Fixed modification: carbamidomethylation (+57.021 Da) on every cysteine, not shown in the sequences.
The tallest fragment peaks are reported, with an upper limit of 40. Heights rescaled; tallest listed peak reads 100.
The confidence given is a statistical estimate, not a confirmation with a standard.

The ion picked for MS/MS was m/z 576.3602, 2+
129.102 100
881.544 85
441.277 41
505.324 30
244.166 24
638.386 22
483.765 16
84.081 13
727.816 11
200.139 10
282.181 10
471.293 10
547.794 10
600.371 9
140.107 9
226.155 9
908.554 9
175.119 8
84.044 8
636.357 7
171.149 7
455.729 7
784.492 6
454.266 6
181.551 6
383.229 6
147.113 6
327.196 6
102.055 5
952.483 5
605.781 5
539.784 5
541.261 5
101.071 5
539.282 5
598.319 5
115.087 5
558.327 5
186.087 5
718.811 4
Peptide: AAKPK[+56.0262]TAK[+56.0262]PK
Posterior probability: 0.90
Next best: none found
Modifications: propionylation on K5 and propionylation on K8
Formula: C53H94N14O14
Precursor error: -1.3 ppm
Bonds covered: 6 of 9
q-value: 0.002
Protein match: Histone H1.4 (H1-4, P10412)
Residues: 198-207
Taxon: Homo sapiens
Neutral mass: 1150.706 Da
Residues the ladder does not order: T6-K8
Fragment annotation: 84.081: K-NH3 immonium, 115.087: a2, 129.102: y1-H2O, 147.113: y1, 200.139: AK internal, 226.155: y2-H2O, 244.166: y2, 282.181: PK[+56.0262] internal, 383.229: PK[+56.0262]T internal, 441.277: y7²⁺, 454.266: PK[+56.0262]TA internal, 505.324: y8²⁺, 600.371: y5, 638.386: PK[+56.0262]TAK[+56.0262] internal, 784.492: y6, 881.544: y7, 908.554: b8

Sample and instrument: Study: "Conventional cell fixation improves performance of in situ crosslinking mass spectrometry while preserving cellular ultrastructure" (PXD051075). Species in the dataset: Escherichia coli and Homo sapiens. The sample: strain: A549; material: cells; treatment: 4% formaldehyde fixation; dose: 1 mM labeling reagent; time: 30 min labeling; medium: Ham's F-12K with 10% FBS. Proteins were digested with trypsin. The measurements used Orbitrap Eclipse as the mass spectrometer and HCD for fragmentation.